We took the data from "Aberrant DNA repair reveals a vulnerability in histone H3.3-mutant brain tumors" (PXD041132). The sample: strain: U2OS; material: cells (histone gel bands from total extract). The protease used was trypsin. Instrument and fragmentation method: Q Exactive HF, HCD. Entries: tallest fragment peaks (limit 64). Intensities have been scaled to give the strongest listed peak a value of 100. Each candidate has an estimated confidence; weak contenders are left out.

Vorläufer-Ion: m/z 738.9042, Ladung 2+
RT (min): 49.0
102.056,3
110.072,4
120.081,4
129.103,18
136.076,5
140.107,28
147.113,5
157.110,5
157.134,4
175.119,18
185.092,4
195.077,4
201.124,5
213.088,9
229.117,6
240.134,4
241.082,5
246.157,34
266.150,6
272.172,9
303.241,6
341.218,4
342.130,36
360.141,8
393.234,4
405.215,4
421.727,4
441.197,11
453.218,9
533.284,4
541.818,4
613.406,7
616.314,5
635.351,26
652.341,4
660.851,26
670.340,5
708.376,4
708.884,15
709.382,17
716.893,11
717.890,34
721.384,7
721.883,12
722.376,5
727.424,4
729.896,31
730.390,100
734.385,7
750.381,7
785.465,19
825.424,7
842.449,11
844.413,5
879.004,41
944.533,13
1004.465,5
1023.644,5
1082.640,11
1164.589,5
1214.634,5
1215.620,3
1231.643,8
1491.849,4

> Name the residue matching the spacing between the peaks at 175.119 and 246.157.
The gap equals 71.038 and corresponds to alanine (A), which has a residue mass of 71.037.

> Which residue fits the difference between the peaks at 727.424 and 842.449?
Peak-to-peak difference 115.025; matches aspartate (D), residue mass 115.027.

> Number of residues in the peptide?
The peptide is 12 residues long.

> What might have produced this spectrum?
- RRLTAEDLFEAR (strong, 90%)

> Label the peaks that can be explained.
E immonium 102.056
F immonium 120.081
y1-H2O 157.110
y1 175.119
internal-DL-CO 201.124
internal-DL 229.117
y2 246.157
b7++ 421.727
y5 635.351
y11-NH3++ 652.341
y11++ 660.851
b6 727.424
p-H2O++ 729.896
p-NH3++ 730.390
y6 750.381
b7-NH3 825.424
b7 842.449
y10 1164.589
b10 1231.643